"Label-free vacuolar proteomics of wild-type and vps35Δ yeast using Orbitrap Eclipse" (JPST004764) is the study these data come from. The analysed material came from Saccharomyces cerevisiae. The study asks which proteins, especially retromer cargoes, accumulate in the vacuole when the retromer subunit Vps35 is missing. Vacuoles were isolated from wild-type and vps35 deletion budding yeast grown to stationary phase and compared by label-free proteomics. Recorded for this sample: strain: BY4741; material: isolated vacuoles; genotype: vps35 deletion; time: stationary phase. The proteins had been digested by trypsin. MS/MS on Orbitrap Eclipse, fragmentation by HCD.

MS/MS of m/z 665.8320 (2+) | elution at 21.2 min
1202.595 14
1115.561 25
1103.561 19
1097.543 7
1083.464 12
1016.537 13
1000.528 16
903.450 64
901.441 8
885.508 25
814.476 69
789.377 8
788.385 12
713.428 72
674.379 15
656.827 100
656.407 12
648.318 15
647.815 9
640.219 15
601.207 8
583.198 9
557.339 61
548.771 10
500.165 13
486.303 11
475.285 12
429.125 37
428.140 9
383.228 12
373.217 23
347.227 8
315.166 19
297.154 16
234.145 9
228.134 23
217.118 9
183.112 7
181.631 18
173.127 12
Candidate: QSDDATGVAIRPT
Assignment confidence: 0.99
Elemental formula: C54H91N17O22; Theoretical neutral mass: 1329.6525 Da; Precursor mass error: -2.3 ppm; Matched intensity: 63%; Bond coverage: 11 of 12; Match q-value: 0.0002; Protein: Cell wall protein CWP1 (CWP1, P28319); Organism: Saccharomyces cerevisiae; Precursor neutral mass: 1329.649 Da; Peptide ends: one end was not made by the enzyme
Assigned peaks: 217.118 is y2, 373.217 is y3, 486.303 is y4, 557.339 is y5, 656.407 is y6, 713.428 is y7, 814.476 is y8, 885.508 is y9, 1000.528 is y10, 1115.561 is y11, 1202.595 is y12, 428.140 is b4-18, 429.125 is b4-17, 500.165 is b5-17, 601.207 is b6-17, 548.771 is b11-18^2, 656.827 is precursor-18^2, 228.134 is internal GVA